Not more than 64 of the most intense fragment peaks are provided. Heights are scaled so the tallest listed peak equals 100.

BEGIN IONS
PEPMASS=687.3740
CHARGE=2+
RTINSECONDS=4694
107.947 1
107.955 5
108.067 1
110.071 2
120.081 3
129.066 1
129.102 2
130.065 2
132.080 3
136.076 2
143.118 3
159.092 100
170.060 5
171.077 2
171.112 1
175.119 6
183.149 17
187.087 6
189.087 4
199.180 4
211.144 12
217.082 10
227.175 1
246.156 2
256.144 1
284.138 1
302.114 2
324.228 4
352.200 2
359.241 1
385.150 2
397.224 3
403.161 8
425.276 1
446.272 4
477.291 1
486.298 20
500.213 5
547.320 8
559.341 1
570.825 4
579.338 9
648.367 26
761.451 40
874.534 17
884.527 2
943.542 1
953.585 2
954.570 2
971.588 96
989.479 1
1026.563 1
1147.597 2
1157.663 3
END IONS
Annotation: 175.119 y1 +R; 246.156 y2 +A; 359.241 y3 +I; 446.272 y4 +S; 547.320 y5 +T; 648.367 y6 +T; 761.451 y7 +L; 874.534 y8 +I; 971.588 y9 +P; 486.298 y9²⁺; 1157.663 y10 +W; 579.338 y10²⁺; 217.082 b2 +TD; 403.161 b3 +W; 500.213 b4 +P; 953.585 y9-H2O; 477.291 y9-H2O²⁺; 570.825 y10-NH3²⁺; 385.150 b3-H2O; 189.087 a2; 183.149 int(PI-CO); 199.180 int(IL-CO); 211.144 int(PI); 227.175 int(IL); 256.144 int(WP-CO); 284.138 int(WP); 302.114 int(DW); 324.228 int(PIL); 397.224 int(WPI); 425.276 int(PILT); 159.092 immonium W
ID: TDWPILTTSIAR
Match probability: 99%
Formula: C62H100N16O19; Precursor mass error: -1.2 ppm; Matched intensity: 89%; Bond coverage: 10 of 11; Precursor neutral mass: 1372.733 Da; Stretches of unproven order: T1-D2

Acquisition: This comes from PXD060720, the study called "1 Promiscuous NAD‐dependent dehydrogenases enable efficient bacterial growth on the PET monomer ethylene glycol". organism=Paracoccus denitrificans SD1. Cleaved with trypsin. Instrument: Orbitrap Exploris 480 (fragmentation by HCD).